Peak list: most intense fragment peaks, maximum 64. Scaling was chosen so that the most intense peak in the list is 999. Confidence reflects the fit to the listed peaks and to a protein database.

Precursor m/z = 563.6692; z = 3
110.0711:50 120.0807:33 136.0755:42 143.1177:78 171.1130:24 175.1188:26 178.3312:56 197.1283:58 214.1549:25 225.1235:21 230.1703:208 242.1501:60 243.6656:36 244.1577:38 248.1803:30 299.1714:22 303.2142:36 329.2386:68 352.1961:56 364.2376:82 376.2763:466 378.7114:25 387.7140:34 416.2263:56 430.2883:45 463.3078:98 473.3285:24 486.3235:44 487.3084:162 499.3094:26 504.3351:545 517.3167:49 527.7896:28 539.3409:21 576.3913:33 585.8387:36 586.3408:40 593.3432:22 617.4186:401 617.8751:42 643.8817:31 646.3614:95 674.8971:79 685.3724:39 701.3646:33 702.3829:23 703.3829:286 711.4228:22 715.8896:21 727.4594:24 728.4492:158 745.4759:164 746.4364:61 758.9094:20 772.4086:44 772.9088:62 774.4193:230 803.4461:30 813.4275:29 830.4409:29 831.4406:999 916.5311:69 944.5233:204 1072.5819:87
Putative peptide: [TMT6plex]-VTSEGAGLQLQK[TMT6plex]
Probability: 99%
Error: -1.0 ppm
Matched intensity: 76%
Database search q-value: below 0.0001
Protein match: Lysosomal alpha-glucosidase (GAA, P10253)
Residues: 892-903
Species: Homo sapiens
Fragment ions: b7 at 831.4406, y2 at 504.3351, y1 at 376.2763, y3 at 617.4186, b5 at 703.3829, b6 at 774.4193, tag ion at 230.1703, b8 at 944.5233, y4 at 745.4759, y2-NH3 at 487.3084, y4-NH3 at 728.4492, b4 at 646.3614, b9 at 1072.5819, GL-CO internal at 143.1177, a8 at 916.5311, b1 at 329.2386, LQ internal at 242.1501, b3 at 517.3167, b2 at 430.2883, y2-H2O at 486.3235, b5-H2O at 685.3724, y2-NH3 2+ at 244.1577, a7 at 803.4461, b7-H2O at 813.4275, b3-H2O at 499.3094, LQ-CO internal at 214.1549, GL internal at 171.1130, GLQ internal at 299.1714

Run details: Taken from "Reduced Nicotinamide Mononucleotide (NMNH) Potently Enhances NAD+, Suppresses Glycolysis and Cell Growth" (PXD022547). The sample derives from Homo sapiens. Sample details: material: cultured cells. Digestion protease: trypsin. Mass spectrometer Orbitrap Fusion Lumos, fragmentation HCD.